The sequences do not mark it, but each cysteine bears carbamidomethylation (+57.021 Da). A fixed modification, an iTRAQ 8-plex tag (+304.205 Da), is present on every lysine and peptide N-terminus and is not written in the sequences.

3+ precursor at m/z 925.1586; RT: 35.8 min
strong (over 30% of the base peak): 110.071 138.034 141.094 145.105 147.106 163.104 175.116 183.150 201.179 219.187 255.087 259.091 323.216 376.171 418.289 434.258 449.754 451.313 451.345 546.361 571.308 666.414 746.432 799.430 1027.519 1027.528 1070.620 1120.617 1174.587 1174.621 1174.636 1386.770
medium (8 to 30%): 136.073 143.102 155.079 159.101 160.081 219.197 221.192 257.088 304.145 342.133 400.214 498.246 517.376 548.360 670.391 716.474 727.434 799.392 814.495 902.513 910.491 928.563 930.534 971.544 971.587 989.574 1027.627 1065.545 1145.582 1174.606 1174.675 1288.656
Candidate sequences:
* EHVEVEFIVGPIPIEDGTGK - confident, 99%
Elemental formula: C112[13C]14H201N29[15N]2O38
Mass error: -22.3 ppm
Matched intensity: 29%
Bond coverage: 12 of 19
Measured neutral mass: 2772.454 Da
Residues whose order the peaks leave open: I8-V9, G10-I12, P13-I14, E15-D16, G17-G19
Fragment assignments:
* 451.313 = y1+
* 666.414 = y4+
* 910.491 = y6+
* 1120.617 = y8+
* 434.258 = b1+
* 571.308 = b2+
* 670.391 = b3+
* 799.430 = b4+
* 400.214 = b4++
* 449.754 = b5++
* 1027.528 = b6+
* 1174.606 = b7+
* 1386.770 = b9+
* 110.071 = imm. H

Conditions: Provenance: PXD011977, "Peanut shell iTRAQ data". organism=Arachis hypogaea. Conditions of this sample: run type: fraction series; material: shell; extract: high-pH reversed-phase peptide fraction; itraq channels: mixed treatment conditions. Protein digestion was performed with trypsin. These spectra were measured on TripleTOF 5600.